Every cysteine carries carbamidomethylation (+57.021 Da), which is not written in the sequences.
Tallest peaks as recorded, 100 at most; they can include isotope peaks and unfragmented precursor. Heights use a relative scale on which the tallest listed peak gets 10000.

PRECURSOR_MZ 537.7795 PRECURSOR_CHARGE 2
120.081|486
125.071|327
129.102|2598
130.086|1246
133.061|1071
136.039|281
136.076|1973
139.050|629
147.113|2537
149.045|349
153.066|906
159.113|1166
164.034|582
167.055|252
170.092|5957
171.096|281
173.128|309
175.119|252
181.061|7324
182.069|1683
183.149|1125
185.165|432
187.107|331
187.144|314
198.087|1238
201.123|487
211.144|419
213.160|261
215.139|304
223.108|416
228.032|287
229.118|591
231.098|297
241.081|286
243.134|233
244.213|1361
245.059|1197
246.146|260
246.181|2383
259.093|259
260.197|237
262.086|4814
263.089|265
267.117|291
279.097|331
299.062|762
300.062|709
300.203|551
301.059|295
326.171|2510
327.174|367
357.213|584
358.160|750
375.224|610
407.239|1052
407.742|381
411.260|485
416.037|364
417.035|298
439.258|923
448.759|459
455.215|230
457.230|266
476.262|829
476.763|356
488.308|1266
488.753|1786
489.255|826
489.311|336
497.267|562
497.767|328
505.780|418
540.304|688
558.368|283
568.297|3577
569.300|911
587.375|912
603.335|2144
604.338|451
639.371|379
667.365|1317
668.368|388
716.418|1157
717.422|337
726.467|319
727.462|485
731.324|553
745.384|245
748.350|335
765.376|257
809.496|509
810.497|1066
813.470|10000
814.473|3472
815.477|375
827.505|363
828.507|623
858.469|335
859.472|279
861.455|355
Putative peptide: NM[Oxidation]PIDLEVK [0.99]
PTMs: oxidation on M2
Molecular formula: C46H79N11O16S
From protein: Actin binding protein, putative (EHI_104390, C4LZ50)
Measured neutral mass: 1073.544 Da
Residues the ladder does not order: N1-M2
Fragment assignments: 129.102 y1-H2O, 130.086 y1-NH3, 147.113 y1, 198.087 b2-CH4SO, 245.059 b2-NH3, 246.181 y2, 262.086 b2, 263.089 b2 isotope, 326.171 int(PID), 327.174 int(PID) isotope, 357.213 y3-H2O, 358.160 int(DLE), 375.224 y3, 407.239 y7 2+, 407.742 y7 2+ isotope, 439.258 int(PIDL), 457.230 int(DLEV), 488.308 y4, 489.311 y4 isotope, 505.780 prec-CH4SO 2+, 568.297 int(PIDLE), 569.300 int(PIDLE) isotope, 603.335 y5, 604.338 y5 isotope, 667.365 int(PIDLEV), 668.368 int(PIDLEV) isotope, 716.418 y6, 717.422 y6 isotope, 765.376 b7-CH4SO, 813.470 y7, 814.473 y7 isotope, 815.477 y7 2nd isotope

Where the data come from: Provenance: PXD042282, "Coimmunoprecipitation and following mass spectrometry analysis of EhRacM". Taxon: Entamoeba histolytica HM-1:IMSS. Conditions of this sample: strain: HM-1:IMSS; material: trophozoites; genotype: empty vector (pEhEx-HA mock); treatment: DSP crosslinking; medium: BIS medium; extract: anti-HA co-immunoprecipitation eluate. Enzymatic digestion was performed using trypsin. Data were collected on Orbitrap Fusion Lumos.